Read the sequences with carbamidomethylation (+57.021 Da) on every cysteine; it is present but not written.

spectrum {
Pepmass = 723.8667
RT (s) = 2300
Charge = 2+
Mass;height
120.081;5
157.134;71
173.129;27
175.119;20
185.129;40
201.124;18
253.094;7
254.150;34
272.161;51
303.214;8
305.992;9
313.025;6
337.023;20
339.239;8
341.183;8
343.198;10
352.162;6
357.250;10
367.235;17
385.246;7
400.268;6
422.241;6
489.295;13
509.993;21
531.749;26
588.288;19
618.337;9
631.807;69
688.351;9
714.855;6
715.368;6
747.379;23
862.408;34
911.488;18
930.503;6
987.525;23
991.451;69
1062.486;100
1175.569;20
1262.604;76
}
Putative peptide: AISIAEDEEWKR (50%); AISLAEDEEWKR (50%)
Peak annotations for the leading candidate: 175.119 y1 | 303.214 y2 | 489.295 y3 | 618.337 y4 | 747.379 y5 | 862.408 y6 | 991.451 y7 | 1062.486 y8 | 531.749 y8(2+) | 1175.569 y9 | 588.288 y9(2+) | 1262.604 y10 | 631.807 y10(2+) | 688.351 y11(2+) | 185.129 b2 | 272.161 b3 | 385.246 b4 | 254.150 b3-18 | 367.235 b4-18 | 157.134 a2 | 357.250 a4 | 714.855 parent-18(2+) | 173.129 int. IS-28 | 201.124 int. IS

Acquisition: In terms of species, the sample is from Homo sapiens. Fragmentation by HCD.